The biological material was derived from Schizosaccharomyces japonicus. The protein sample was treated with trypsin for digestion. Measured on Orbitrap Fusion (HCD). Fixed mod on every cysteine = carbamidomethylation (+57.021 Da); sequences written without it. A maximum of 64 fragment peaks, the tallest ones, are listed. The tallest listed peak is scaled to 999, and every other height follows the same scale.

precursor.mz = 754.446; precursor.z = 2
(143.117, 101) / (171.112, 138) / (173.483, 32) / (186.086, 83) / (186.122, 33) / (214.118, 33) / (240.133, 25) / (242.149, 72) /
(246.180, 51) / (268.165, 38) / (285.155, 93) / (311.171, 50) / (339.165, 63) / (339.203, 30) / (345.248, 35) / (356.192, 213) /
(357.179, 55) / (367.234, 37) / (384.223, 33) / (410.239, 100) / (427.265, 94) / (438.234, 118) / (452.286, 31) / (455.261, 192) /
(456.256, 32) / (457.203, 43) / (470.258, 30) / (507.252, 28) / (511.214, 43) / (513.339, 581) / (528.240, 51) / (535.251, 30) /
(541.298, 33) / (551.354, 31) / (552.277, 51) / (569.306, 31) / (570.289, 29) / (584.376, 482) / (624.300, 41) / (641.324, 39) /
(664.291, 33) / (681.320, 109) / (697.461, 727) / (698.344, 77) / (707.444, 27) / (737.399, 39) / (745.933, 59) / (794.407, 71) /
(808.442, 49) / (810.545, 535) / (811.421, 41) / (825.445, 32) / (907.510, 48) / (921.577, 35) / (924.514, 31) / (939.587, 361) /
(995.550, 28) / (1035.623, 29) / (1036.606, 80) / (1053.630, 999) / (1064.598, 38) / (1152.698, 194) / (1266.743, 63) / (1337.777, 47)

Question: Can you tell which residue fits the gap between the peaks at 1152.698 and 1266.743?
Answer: Here the gap is 114.045, a match for asparagine (N) with its residue mass of 114.043.

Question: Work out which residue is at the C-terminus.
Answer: Lysine, written K.

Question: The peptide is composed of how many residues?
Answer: Number of residues: 15.

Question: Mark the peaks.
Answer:
| m/z | ion |
|---|---|
| 246.180 | y2 +VK |
| 345.248 | y3 +V |
| 513.339 | y5 +PA |
| 584.376 | y6 +A |
| 697.461 | y7 +I |
| 810.545 | y8 +I |
| 939.587 | y9 +E |
| 1053.630 | y10 +N |
| 1152.698 | y11 +V |
| 1266.743 | y12 +N |
| 1337.777 | y13 +A |
| 171.112 | b2 +AV |
| 242.149 | b3 +A |
| 356.192 | b4 +N |
| 455.261 | b5 +V |
| 569.306 | b6 +N |
| 698.344 | b7 +E |
| 924.514 | b9 +II |
| 995.550 | b10 +A |
| 921.577 | y9-H2O |
| 1035.623 | y10-H2O |
| 1036.606 | y10-NH3 |
| 339.165 | b4-NH3 |
| 438.234 | b5-NH3 |
| 552.277 | b6-NH3 |
| 681.320 | b7-NH3 |
| 794.407 | b8-NH3 |
| 143.117 | a2 |
| 427.265 | a5 |
| 745.933 | precursor-NH3(2+) |
| 186.086 | AN internal |
| 186.122 | NV-CO internal |
| 214.118 | NV internal |
| 240.133 | APA internal |
| 268.165 | PAV internal |
| 285.155 | VAN internal |
| 339.203 | APAV internal |
| 357.179 | NEI internal |
| 367.234 | PAVV internal |
| 384.223 | VANV internal |
| 457.203 | NVNE internal |
| 470.258 | NEII internal |

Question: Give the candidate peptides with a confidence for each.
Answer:
#1 AVANVNEIIAPAVVK | 0.99

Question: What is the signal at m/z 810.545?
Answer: m/z 810.545 = y8; the last 8 residues (IIAPAVVK), charge 1+.

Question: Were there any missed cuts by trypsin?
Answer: Count: 0.

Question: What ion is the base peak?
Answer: At m/z 1053.630: y10, corresponding to the last 10 residues (NEIIAPAVVK), charge 1+.

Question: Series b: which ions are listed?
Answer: b2, b3, b4, b5, b6, b7, b9 and b10.